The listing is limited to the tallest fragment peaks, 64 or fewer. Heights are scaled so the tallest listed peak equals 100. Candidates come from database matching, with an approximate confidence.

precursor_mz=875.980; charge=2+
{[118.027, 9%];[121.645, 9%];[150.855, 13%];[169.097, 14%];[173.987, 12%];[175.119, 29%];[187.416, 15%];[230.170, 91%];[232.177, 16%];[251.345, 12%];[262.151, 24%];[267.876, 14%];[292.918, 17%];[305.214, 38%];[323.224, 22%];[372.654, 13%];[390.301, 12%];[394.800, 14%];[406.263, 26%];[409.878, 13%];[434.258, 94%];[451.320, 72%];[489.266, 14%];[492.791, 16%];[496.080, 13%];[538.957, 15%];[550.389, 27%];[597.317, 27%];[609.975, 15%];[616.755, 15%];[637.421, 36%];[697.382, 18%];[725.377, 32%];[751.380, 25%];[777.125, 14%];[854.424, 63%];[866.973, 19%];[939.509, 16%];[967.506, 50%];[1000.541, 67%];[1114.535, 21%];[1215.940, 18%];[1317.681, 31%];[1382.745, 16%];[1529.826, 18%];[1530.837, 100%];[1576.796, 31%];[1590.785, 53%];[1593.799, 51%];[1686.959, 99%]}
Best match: [TMTpro]-EYQELM[Oxidation]SVK[TMTpro] [very high, 99%]
Elemental formula: C65[13C]14H129N13[15N]4O24S | Share of listed intensity explained: 36% | Backbone bonds with an ion: 8 of 8 | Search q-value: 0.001 | Observed mass: 1749.945 Da | Stretches of unproven order: none
Assignments: 434.258 b1 | 451.320 y1 | 854.424 b4 | 967.506 b5 | 305.214 intact tag | 637.421 y3 | 725.377 b3 | 550.389 y2 | 597.317 b2 | 406.263 a1 | 1114.535 b6 | 866.973 precursor-H2O^2 | 697.382 a3 | 939.509 a5

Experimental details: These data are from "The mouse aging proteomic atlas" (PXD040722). The sample was obtained from Mus musculus. Protein digestion was performed with trypsin. Analysis was carried out on Orbitrap Fusion Lumos.